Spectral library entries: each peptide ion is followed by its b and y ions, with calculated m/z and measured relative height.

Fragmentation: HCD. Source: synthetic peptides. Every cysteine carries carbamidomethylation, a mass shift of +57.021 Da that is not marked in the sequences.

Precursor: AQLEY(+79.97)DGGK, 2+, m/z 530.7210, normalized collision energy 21
200.10 65 b2
261.16 3 y3
313.19 13 b3
376.18 2 y4
431.17 9 y7++
442.23 3 b4
495.20 9 y8++
619.21 11 y5
748.25 29 y6
800.29 2 b6
861.34 100 y7

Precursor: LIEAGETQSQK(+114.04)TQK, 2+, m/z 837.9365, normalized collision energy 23
227.18 28 b2
356.22 20 b3
376.22 27 y3
427.26 15 b4
613.32 14 b6
618.36 12 y4
624.81 11 y10++
660.33 64 y11++
714.37 13 b7
724.85 100 y12++
746.42 12 y5
781.39 34 y13++
833.45 49 y6
842.43 14 b8
961.51 29 y7
1062.55 54 y8
1248.62 54 y10
1299.65 23 b11
1319.66 32 y11
1448.70 18 y12

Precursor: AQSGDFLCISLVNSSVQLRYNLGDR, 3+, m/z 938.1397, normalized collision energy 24
175.12 6 y1
200.10 44 b2
287.14 12 b3
459.18 9 b5
606.25 12 b6
704.37 3 y12++
719.34 12 b7
761.39 18 y13++
810.93 15 y14++
867.47 15 y15++
879.37 3 b8
910.98 62 y16++
967.53 35 y17++
992.45 6 b9
1047.54 79 y18++
1104.08 41 y19++
1177.62 24 y20++
1235.13 12 y21++
1263.64 26 y22++
1307.16 100 y23++

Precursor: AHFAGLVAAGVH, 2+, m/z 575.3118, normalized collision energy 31
156.08 48 y1
209.10 100 b2
255.15 7 y2
312.17 14 y3
356.17 40 b3
383.20 11 y4
384.21 2 b8++
427.21 7 b4
454.24 13 y5
484.23 4 b5
539.79 16 y11++
553.31 7 y6
597.31 7 b6
666.39 2 y7
696.38 6 b7
723.41 15 y8
767.42 4 b8
794.45 22 y9
838.46 3 b9
895.48 8 b10
941.52 37 y10
994.55 4 b11

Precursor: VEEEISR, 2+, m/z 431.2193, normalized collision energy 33
175.12 12 y1
229.12 25 b2
262.15 17 y2
358.16 2 b3
375.24 19 y3
504.28 27 y4
633.32 100 y5
762.36 61 y6

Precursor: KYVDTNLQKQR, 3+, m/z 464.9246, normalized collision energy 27
175.12 6 y1
216.14 1 y3++
280.17 1 y4++
292.17 3 b2
303.18 10 y2
336.71 4 y5++
391.23 2 b3
393.73 3 y6++
417.72 1 b7++
431.27 22 y3
444.26 25 y7++
501.77 24 y8++
506.26 6 b4
551.30 69 y9++
559.33 24 y4
607.31 3 b5
632.84 100 y10++
672.42 8 y5
721.35 11 b6
786.46 5 y6
834.44 4 b7
887.51 5 y7
962.49 1 b8
1002.53 12 y8